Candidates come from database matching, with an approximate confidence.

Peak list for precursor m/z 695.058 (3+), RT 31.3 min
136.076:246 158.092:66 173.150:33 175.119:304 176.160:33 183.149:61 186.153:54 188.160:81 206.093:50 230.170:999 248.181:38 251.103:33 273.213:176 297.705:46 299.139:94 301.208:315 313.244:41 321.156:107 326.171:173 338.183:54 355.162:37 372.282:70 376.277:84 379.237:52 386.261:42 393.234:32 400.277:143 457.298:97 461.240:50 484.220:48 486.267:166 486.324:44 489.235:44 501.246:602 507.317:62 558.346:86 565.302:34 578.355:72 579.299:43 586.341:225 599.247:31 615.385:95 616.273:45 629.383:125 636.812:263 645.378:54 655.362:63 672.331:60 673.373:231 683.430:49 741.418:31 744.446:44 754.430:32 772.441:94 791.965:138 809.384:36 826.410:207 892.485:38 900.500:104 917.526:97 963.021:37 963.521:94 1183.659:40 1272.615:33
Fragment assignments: 136.076 immonium Y; 158.092 y1-NH3; 175.119 y1; 230.170 whole tag; 273.213 a1; 301.208 b1; 321.156 y2-NH3; 326.171 int(PLD); 338.183 y2; 372.282 a2; 400.277 b2; 457.298 b3; 484.220 y3-NH3; 486.324 int(QK(tmt)); 489.235 int(PLDY); 501.246 y3; 558.346 a4; 586.341 b4; 599.247 y4-NH3; 616.273 y4; 629.383 b8(2+); 645.378 a5; 655.362 b5-H2O; 673.373 b5; 683.430 int(K(tmt)PLD); 744.446 a6; 754.430 b6-H2O; 772.441 b6; 791.965 b11(2+); 809.384 y6-NH3; 826.410 y6; 900.500 b7; 1183.659 y7
Proposed sequence: (tmt)-AVGESVQK(tmt)PLDYYR (0.99)
Theoretical neutral mass: 2082.1515 Da
Explained intensity: 72%
Cleavages seen: 12 of 13
Stretches of unproven order: P9-L10

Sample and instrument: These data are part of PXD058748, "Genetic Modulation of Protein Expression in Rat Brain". Taxonomy: Rattus norvegicus. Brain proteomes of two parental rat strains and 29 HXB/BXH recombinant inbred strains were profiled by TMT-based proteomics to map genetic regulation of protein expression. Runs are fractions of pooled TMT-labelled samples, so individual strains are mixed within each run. Proteins were cut into peptides with trypsin. Spectra were acquired by HCD fragmentation; the instrument was Orbitrap Fusion.